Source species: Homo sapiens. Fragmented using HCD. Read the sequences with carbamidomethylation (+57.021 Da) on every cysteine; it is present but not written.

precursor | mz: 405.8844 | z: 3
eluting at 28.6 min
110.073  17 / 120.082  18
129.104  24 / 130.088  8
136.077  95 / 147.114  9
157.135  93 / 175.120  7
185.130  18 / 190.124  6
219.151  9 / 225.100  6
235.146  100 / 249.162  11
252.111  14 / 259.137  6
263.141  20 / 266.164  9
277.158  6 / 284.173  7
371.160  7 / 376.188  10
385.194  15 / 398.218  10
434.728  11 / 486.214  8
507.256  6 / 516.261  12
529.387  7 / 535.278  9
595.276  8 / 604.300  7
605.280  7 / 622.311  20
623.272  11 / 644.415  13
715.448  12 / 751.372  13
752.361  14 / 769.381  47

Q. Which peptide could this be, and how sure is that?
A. ALYVFSHNHK
Conf.: secure

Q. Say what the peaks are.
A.
235.146,YV-28 internal
136.077,imm(Y)
157.135,a2
769.381,y6
129.104,y1-18
622.311,y5
263.141,YV internal
120.082,imm(F)
185.130,b2
110.073,imm(H)
385.194,y6^2
252.111,HN internal
752.361,y6-17
751.372,y6-18
516.261,y8^2
249.162,LY-28 internal
434.728,y7^2
376.188,y6-18^2
398.218,y3
266.164,y2-18
147.114,y1
535.278,y4
130.088,y1-17
486.214,FSHN internal
284.173,y2
604.300,y5-18
605.280,y5-17
225.100,SH internal
277.158,LY internal
507.256,y8-18^2

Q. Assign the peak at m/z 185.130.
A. Ion: b2. m/z: 185.130. Corresponds to the first 2 residues (AL), charge 1+.

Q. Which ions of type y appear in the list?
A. y1, y2, y3, y4, y5, y6, y7 and y8.

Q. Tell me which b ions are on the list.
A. b2.

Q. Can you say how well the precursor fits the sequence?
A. Theoretical m/z 405.8805; mass error +9.6 ppm.